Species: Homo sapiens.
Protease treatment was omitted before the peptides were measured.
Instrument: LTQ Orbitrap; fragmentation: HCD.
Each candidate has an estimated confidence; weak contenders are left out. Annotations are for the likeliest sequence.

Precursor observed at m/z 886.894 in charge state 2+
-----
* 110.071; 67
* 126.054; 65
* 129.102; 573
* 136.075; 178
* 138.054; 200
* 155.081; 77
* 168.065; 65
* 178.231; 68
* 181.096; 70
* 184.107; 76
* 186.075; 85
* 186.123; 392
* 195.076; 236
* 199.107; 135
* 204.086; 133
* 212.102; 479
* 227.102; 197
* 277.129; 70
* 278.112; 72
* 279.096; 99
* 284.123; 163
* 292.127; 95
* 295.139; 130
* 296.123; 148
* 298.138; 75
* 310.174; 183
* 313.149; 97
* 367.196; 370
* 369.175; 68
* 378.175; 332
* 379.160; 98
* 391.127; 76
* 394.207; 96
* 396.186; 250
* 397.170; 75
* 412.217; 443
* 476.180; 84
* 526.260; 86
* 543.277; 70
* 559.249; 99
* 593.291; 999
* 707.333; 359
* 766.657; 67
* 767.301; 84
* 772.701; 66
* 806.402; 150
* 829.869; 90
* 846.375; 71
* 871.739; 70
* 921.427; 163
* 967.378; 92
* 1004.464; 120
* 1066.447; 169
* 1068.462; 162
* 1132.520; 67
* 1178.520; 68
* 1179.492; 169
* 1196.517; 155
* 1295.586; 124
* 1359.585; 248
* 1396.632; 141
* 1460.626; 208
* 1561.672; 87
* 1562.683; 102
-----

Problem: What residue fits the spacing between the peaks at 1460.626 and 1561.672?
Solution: The residue matching the gap of 101.046 is threonine (T), residue mass 101.048.

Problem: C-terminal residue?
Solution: Tyrosine (Y).

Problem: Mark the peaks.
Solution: 136.075 (imm Y), 181.096 (int. PT-18), 184.107 (a2), 186.123 (int. GK), 195.076 (b2-17), 199.107 (int. PT), 212.102 (b2), 227.102 (int. PE), 284.123 (int. PEG), 292.127 (int. YQ), 295.139 (b3-18), 296.123 (b3-17), 310.174 (y2), 313.149 (b3), 367.196 (y3), 391.127 (int. QM[Oxidation]D), 396.186 (b4-18), 397.170 (b4-17), 412.217 (int. PEGK), 476.180 (int. M[Oxidation]DVN), 559.249 (b5-18), 593.291 (y5), 707.333 (y6), 806.402 (y7), 829.869 (y14^2+), 921.427 (y8), 967.378 (b8), 1004.464 (y9-64), 1066.447 (b9), 1068.462 (y9), 1132.520 (y10-64), 1178.520 (y10-18), 1179.492 (y10-17), 1196.517 (y10), 1295.586 (y11-64), 1359.585 (y11), 1396.632 (y12-64), 1460.626 (y12), 1561.672 (y13), 1562.683 (y13 M+1)

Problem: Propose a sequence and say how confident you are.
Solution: NPTTYQM[Oxidation]DVNPEGKY (99%)

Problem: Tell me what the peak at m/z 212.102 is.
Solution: m/z 212.102: b2, the first 2 residues (NP), charge 1+.

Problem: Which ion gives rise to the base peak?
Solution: The peak at m/z 593.291 belongs to y5, i.e. the last 5 residues (PEGKY), charge 1+.

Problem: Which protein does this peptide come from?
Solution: Epidermal growth factor receptor (EGFR, P00533), residues 271 to 285.

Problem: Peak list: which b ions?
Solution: b2, b3, b8 and b9.